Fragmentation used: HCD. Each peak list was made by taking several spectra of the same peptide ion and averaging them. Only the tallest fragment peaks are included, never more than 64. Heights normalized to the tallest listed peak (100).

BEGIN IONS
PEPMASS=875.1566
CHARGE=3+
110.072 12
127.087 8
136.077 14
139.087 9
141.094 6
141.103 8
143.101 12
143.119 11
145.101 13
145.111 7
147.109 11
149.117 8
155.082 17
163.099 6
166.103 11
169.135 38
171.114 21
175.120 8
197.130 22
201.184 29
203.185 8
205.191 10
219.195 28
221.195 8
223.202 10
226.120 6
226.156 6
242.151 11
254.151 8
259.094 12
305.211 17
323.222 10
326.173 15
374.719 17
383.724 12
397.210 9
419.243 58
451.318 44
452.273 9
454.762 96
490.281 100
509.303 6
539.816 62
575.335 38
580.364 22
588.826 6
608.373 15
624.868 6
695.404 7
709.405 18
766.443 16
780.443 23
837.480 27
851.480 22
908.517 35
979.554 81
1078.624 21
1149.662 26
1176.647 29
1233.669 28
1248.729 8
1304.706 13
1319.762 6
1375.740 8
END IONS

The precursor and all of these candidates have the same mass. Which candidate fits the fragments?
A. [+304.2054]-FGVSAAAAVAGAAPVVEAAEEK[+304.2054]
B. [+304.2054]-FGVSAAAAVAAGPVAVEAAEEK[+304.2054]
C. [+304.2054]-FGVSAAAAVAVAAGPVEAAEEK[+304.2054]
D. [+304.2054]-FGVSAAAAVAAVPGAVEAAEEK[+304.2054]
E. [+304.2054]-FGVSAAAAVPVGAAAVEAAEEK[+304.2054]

C, [+304.2054]-FGVSAAAAVAVAAGPVEAAEEK[+304.2054].

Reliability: very strong, 99%
Fragment assignments: y(1)+ (451.318), y(2)+ (580.364), y(3)+ (709.405), y(4)+ (780.443), y(5)+ (851.480), y(8)+ (1176.647), y(8)++ (588.826), y(9)+ (1233.669), y(10)+ (1304.706), y(11)+ (1375.740), b(2)+ (509.303), b(3)+ (608.373), b(4)+ (695.404), b(5)+ (766.443), b(6)+ (837.480), b(7)+ (908.517), b(8)+ (979.554), b(9)+ (1078.624), b(10)+ (1149.662), b(11)+ (1248.729), b(12)+ (1319.762), internal AGP (226.120), internal AAV (242.151), internal GPV (254.151), internal PVE (326.173), internal PVEA (397.210), intact tag (305.211)